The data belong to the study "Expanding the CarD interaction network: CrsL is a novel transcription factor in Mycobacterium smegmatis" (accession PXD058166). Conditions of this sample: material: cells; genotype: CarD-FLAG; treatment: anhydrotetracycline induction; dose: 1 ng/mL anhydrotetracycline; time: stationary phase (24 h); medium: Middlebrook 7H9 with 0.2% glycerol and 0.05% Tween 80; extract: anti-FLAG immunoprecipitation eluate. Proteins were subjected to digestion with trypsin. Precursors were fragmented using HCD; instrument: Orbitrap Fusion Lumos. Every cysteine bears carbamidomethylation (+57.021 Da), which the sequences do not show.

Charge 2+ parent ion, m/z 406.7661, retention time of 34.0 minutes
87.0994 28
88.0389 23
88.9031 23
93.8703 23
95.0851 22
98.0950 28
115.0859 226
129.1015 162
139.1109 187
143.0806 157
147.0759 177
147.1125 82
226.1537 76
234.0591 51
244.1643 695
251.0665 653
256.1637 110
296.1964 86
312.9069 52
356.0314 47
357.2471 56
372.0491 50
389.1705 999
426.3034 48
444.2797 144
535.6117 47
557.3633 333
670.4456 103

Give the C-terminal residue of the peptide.
The residue is lysine (K).

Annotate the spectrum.
147.1125,y1+ +K
244.1643,y2+ +P
357.2471,y3+ +I
444.2797,y4+ +S
557.3633,y5+ +L
670.4456,y6+ +I
143.0806,b2+ +AA
256.1637,b3+ +I
129.1015,y1-H2O+
226.1537,y2-H2O+
115.0859,a2+

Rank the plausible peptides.
AAILSIPK (confident)